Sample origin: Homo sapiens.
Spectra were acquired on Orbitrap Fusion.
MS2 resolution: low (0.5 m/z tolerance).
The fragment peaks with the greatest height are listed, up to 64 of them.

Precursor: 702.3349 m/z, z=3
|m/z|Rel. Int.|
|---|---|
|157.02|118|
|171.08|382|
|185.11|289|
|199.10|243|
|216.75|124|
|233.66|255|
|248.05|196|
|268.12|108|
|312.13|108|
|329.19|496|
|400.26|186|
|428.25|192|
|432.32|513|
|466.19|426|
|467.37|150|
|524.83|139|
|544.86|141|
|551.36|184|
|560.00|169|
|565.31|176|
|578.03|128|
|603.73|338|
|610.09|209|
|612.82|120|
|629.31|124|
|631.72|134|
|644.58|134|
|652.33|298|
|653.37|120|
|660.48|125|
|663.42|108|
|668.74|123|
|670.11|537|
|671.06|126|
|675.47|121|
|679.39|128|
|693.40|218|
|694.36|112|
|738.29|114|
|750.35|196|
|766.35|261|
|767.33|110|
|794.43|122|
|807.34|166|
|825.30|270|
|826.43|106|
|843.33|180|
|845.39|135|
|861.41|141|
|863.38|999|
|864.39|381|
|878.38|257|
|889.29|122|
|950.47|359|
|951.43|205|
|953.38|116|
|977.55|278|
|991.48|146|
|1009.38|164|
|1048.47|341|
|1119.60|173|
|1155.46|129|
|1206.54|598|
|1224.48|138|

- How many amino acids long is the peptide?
  Peptide length = 20 residues.

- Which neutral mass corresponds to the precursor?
  That works out to 2103.983 Da: (m/z − 1.00728) × 3.

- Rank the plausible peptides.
  ESLSTHTSPSQSPNSVHGSR[+10.0083] (very strong, 99%)

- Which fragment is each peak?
  185.11 -> y1, 199.10 -> b2-H2O, 233.66 -> y4^2, 312.13 -> b3-H2O or y3-NH3, 329.19 -> y3, 432.32 -> y8^2, 466.19 -> y4, 467.37 -> y4 M+1, 565.31 -> y5, 612.82 -> b12-H2O^2, 631.72 -> y12^2, 652.33 -> y6, 653.37 -> y6 M+1, 670.11 -> b13^2, 675.47 -> y13^2, 738.29 -> b7-H2O, 766.35 -> y7, 767.33 -> y7 M+1, 794.43 -> y15^2, 825.30 -> b8-H2O, 826.43 -> b8-H2O M+1, 843.33 -> b8, 845.39 -> y8-H2O or y16^2, 863.38 -> y8, 864.39 -> y8 M+1, 950.47 -> y9, 951.43 -> y9 M+1, 1155.46 -> b11

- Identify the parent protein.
  Rabenosyn-5 (RBSN, Q9H1K0), residues 208 to 227.